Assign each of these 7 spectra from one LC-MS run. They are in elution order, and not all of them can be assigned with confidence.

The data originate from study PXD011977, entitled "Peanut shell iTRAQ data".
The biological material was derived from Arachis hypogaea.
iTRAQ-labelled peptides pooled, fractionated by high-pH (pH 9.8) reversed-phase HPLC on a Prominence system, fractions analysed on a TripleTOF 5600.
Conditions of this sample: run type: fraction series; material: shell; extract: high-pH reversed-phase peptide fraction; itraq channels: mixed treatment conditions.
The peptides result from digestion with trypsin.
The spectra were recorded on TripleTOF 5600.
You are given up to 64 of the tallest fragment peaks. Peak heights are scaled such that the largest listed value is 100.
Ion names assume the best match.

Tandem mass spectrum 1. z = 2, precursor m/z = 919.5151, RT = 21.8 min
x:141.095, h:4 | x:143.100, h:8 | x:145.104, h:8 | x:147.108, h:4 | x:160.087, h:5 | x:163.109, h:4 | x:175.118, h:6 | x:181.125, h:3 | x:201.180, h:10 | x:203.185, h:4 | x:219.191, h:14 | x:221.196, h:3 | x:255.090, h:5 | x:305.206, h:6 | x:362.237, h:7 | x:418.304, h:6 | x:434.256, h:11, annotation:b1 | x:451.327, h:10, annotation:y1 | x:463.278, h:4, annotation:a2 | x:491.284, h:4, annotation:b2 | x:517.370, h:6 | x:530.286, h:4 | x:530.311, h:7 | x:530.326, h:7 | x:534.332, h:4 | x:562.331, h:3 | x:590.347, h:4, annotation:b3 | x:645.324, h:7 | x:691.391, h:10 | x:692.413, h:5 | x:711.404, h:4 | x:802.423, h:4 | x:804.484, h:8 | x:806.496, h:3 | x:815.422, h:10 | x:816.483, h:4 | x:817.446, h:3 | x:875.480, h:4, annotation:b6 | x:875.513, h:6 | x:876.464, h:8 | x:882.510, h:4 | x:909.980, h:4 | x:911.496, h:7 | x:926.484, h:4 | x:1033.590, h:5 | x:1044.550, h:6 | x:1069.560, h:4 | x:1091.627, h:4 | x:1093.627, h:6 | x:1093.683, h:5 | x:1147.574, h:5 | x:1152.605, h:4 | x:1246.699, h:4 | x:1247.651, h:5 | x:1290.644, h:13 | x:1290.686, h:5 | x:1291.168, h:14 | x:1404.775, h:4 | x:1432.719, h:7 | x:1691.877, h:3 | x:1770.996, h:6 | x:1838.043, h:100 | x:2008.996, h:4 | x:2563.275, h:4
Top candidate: (+304.21)-EGVAVDFEYAK(+304.21) via the M+2 peak
Assignment confidence: 40%
Competing matches: other [60%]

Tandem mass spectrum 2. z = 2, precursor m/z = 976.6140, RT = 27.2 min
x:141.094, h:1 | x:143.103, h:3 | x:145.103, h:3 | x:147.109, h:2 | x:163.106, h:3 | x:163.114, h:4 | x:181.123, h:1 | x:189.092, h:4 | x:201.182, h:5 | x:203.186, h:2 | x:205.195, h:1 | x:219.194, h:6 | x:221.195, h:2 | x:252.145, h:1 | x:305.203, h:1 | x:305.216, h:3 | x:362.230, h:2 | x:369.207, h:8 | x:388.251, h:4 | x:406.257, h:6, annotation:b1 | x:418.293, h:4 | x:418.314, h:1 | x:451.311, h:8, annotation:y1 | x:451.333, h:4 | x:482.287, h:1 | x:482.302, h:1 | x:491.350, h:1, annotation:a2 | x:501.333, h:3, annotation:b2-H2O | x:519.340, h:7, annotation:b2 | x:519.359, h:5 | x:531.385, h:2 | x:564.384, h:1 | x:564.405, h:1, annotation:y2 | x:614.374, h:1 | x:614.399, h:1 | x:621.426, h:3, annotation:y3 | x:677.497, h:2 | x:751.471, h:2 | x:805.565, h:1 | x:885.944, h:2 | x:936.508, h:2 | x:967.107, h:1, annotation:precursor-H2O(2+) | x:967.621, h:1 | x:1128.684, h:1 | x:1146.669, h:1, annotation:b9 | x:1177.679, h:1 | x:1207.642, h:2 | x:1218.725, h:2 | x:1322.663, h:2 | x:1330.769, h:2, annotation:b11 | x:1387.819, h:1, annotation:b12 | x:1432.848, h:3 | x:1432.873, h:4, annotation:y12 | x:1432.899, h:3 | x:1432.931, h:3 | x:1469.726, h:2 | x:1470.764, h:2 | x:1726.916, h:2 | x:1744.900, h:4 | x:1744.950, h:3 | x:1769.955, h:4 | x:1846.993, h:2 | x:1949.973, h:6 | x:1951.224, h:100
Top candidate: (+304.21)-TIPTAGSTLALGIK(+304.21) via the M+1 peak
Assignment confidence: 75%
Competing matches: other [25%]

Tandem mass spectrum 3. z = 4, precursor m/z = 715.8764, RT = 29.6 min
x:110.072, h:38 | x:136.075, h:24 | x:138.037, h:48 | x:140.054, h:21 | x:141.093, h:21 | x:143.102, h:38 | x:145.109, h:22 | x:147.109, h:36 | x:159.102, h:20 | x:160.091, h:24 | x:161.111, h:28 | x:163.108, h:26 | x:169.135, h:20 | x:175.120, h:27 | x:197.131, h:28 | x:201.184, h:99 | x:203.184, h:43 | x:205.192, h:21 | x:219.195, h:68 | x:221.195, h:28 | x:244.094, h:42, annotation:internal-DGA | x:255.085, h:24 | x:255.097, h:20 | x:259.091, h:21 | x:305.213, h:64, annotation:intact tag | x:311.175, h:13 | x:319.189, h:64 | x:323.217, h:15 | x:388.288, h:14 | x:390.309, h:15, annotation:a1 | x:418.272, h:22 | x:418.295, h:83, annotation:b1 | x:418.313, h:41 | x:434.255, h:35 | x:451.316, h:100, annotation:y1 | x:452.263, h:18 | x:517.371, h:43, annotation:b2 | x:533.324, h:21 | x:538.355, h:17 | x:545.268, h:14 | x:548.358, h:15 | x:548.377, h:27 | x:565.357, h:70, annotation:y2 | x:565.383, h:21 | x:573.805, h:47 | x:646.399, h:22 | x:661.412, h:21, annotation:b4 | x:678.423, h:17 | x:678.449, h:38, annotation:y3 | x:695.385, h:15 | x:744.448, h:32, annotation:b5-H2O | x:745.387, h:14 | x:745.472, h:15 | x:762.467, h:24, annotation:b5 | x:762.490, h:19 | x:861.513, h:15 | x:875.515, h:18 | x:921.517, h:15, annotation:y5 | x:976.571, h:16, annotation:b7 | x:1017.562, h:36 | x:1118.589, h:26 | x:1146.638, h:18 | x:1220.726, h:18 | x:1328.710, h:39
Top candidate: (+304.21)-IVSGTVDQSDGAFLDEN(+0.98)QLNK(+304.21) via the M+1 peak
Assignment confidence: 70%
Competing matches: (+304.21)-IVSGTVDQ(+0.98)SDGAFLDEN(+0.98)QLNK(+304.21) [5%]; (+304.21)-IVSGTVDQ(+0.98)SDGAFLDENQLNK(+304.21) via the M+1 peak [5%]; other [20%]
A deamidated peptide is hard to tell from a heavier isotope of the unmodified one.

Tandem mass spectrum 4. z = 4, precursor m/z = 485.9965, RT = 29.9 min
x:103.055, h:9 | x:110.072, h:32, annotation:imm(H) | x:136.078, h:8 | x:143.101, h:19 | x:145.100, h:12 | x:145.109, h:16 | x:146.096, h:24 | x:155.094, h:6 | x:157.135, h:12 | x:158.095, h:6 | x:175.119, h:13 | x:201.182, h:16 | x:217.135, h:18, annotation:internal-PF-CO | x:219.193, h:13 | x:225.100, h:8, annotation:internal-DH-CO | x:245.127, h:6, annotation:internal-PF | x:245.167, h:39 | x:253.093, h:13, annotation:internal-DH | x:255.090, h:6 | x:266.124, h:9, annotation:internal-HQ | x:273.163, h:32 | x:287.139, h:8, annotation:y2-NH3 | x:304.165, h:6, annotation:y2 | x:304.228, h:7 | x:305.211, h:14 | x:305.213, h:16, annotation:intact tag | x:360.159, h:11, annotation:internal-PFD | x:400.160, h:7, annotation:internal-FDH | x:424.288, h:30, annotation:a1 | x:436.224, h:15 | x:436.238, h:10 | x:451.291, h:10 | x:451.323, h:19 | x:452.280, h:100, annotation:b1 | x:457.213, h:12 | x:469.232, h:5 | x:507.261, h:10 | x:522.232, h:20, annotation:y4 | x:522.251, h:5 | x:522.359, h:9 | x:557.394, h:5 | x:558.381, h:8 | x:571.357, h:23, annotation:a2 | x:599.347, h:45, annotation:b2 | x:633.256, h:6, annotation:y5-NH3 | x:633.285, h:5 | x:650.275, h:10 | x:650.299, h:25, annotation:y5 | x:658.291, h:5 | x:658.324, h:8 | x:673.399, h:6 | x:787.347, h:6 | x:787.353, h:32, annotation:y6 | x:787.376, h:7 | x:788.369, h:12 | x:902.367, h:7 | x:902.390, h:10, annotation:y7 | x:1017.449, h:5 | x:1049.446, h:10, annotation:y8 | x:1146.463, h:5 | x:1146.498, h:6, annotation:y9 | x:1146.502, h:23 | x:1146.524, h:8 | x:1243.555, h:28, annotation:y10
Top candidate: (+304.21)-FFVPPFDHQSMRE
Assignment confidence: 99%
Competing matches: none in contention
Precursor error: +0.6 ppm

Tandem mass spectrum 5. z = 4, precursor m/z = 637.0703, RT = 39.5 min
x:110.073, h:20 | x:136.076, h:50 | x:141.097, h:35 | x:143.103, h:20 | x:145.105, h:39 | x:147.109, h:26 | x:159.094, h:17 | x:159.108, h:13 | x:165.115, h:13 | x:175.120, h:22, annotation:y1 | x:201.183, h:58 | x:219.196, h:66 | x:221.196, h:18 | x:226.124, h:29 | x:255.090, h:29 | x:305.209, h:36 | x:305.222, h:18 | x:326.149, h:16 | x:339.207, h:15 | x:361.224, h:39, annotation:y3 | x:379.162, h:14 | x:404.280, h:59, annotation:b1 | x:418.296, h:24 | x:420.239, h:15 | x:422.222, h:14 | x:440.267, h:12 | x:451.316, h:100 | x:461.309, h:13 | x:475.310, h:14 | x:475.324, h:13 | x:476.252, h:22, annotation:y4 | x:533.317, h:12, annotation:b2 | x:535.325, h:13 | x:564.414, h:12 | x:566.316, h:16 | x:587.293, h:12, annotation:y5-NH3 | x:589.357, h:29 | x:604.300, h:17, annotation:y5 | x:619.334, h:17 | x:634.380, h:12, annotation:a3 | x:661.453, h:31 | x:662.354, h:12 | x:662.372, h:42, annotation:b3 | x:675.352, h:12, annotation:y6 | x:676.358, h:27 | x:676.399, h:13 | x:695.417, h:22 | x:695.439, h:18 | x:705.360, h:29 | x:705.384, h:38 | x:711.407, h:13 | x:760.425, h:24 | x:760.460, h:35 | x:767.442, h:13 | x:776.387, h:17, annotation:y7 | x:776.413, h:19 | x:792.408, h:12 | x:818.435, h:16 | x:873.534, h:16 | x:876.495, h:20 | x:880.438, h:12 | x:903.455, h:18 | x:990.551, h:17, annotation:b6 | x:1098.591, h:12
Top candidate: (+304.21)-VEEISQTIDSESFTAQN(+0.98)SVR
Assignment confidence: 98%
Competing matches: none in contention
Precursor error: +0.9 ppm

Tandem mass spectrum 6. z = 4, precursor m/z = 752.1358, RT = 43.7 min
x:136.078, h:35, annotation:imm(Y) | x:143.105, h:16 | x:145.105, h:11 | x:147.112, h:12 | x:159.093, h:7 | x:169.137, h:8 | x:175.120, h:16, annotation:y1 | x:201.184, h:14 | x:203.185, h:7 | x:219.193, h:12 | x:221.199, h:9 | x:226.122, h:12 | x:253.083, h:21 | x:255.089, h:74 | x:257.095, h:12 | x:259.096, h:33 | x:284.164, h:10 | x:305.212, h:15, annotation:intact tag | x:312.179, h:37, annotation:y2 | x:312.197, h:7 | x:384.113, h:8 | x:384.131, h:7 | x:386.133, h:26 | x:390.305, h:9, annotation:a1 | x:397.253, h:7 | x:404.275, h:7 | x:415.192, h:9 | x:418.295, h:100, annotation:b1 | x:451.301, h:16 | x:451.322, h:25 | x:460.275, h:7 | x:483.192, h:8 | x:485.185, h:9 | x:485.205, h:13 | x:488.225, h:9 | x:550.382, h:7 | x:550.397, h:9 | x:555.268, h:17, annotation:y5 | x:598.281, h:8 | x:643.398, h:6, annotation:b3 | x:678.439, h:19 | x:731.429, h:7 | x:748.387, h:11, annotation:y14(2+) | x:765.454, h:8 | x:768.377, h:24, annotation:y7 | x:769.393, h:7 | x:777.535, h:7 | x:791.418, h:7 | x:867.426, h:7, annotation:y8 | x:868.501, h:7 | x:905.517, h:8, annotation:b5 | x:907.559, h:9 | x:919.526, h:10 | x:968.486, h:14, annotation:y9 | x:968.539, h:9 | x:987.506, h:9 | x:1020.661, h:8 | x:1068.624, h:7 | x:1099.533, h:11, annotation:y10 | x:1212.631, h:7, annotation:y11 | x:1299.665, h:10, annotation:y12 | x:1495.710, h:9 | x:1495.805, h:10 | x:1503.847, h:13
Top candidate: (+304.21)-IPQFDGN(+0.98)GNVYPVSLMTVNVGADHR
Assignment confidence: 65%
Competing matches: (+304.21)-IPQFDGNGNVYPVSLMTVNVGADHR via the M+1 peak [10%]; (+304.21)-IPQFDGNGN(+0.98)VYPVSLMTVNVGADHR [10%]
A deamidated peptide is hard to tell from a heavier isotope of the unmodified one.

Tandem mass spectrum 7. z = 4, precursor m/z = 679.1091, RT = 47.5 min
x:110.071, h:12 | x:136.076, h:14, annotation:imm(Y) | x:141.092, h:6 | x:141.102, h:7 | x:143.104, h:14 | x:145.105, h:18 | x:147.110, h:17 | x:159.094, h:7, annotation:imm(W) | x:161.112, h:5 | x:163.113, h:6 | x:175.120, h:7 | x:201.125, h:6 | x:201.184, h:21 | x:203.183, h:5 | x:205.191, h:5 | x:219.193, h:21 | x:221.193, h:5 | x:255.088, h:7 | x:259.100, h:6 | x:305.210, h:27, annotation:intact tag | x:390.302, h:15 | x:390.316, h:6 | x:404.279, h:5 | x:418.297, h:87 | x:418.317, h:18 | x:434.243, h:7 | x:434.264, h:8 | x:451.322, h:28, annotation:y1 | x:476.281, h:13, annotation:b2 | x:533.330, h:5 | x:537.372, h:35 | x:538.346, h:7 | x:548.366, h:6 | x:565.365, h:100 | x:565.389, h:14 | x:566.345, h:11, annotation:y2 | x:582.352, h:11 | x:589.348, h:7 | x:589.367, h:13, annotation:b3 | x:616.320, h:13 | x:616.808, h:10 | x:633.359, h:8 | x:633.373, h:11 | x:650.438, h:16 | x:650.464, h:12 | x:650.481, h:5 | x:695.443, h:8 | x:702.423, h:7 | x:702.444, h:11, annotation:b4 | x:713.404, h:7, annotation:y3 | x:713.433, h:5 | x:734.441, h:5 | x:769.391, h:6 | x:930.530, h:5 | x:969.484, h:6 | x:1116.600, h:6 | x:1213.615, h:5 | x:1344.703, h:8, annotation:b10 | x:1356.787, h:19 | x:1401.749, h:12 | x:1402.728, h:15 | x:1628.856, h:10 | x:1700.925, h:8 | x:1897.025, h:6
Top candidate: (+304.21)-GNLLYTAYGSN(+0.98)GQWGLFDK(+304.21)
Assignment confidence: 70%
Competing matches: (+304.21)-GNLLYTAYGSNGQWGLFDK(+304.21) via the M+1 peak [5%]; (+304.21)-GNLLYTAYGSNGQ(+0.98)WGLFDK(+304.21) [5%]; other [20%]
A deamidated peptide is hard to tell from a heavier isotope of the unmodified one.